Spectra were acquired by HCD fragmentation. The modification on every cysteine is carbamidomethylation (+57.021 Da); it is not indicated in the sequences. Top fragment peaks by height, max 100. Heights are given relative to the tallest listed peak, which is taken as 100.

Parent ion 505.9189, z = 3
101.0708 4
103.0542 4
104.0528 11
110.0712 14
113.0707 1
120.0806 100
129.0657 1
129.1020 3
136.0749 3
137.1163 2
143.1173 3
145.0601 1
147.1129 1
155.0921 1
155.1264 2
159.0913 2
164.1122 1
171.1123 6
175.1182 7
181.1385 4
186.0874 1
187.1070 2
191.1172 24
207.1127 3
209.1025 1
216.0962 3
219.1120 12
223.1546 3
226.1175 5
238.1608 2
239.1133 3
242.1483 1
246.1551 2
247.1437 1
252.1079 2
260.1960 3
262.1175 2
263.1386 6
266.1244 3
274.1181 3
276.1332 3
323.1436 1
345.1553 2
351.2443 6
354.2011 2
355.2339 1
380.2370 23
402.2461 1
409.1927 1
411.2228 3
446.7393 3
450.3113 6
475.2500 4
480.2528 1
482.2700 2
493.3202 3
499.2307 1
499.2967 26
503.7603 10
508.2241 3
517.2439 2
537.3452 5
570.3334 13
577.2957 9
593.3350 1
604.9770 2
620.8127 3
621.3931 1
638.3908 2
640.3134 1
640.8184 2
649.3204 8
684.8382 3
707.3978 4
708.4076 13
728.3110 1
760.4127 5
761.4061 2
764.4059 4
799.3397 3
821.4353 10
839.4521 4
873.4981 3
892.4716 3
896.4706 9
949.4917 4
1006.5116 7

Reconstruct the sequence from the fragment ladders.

Precursor m/z = 505.9189, charge = 3+, neutral mass = 1514.735 Da.

From a start of water plus a proton (19.018), the y ions read from the C-terminal end:
y1 175.1182: +156.1004 = R
y2 246.1551: +71.0369 = A
y(n) 402.2461: +156.0910 = possibly R, or G + V (order not shown)
y(n) 499.2967: +97.0506 = P
y(n) 570.3334: +71.0367 = A
y(n) 707.3978: +137.0644 = H
y(n) 764.4059: +57.0081 = G
y(n) 821.4353: +57.0294 = G
y(n) 892.4716: +71.0363 = A
y(n) 949.4917: +57.0201 = G
y(n) 1006.5116: +57.0199 = G
Difference between MH+ and the last y ion: 509.23 = an unresolved gap

Starting from a proton (1.007), the b series reads from the N-terminus:
b2 219.1120: +218.1047 = possibly A + F (order not shown)
b3 276.1332: +57.0212 = G

b 276.1332 plus y 1006.5116 differs from the neutral mass plus two protons by 234.10 = possibly A + Y, or F + S, or H + P (order not shown)

Sequence with mass gaps: (218.1047 Da)G(234.10 Da)GGAGGHAP(156.0910 Da)AR.

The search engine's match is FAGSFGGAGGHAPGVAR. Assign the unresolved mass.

Gap 218.1047 -> FA (218.106)
Gap 234.10 -> SF (234.100)
Gap 156.0910 -> GV (156.090)
Total: 1514.738 Da calculated, 1514.735 Da from the precursor.

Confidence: almost certain
Fragment ions:
* 101.0708 = int. AG-CO
* 110.0712 = immonium H
* 120.0806 = immonium F
* 129.0657 = int. AG
* 143.1173 = int. VA-CO
* 145.0601 = int. GS
* 171.1123 = int. VA
* 175.1182 = y1
* 186.0874 = int. GGA
* 191.1172 = a2
* 209.1025 = int. HA
* 216.0962 = int. AGS
* 219.1120 = b2
* 226.1175 = int. APG
* 246.1551 = y2
* 252.1079 = int. GGH
* 262.1175 = int. FGG
* 266.1244 = int. GHA
* 276.1332 = b3
* 323.1436 = int. AGGH
* 345.1553 = b4-H2O
* 354.2011 = y7²⁺
* 402.2461 = y4
* 411.2228 = y9²⁺
* 446.7393 = y10²⁺
* 475.2500 = y11²⁺
* 482.2700 = y5-NH3
* 499.2967 = y5
* 503.7603 = y12²⁺
* 570.3334 = y6
* 577.2957 = y13²⁺
* 620.8127 = y14²⁺
* 640.3134 = y15-H2O²⁺
* 649.3204 = y15²⁺
* 684.8382 = y16²⁺
* 707.3978 = y7
* 764.4059 = y8
* 821.4353 = y9
* 892.4716 = y10
* 949.4917 = y11
* 1006.5116 = y12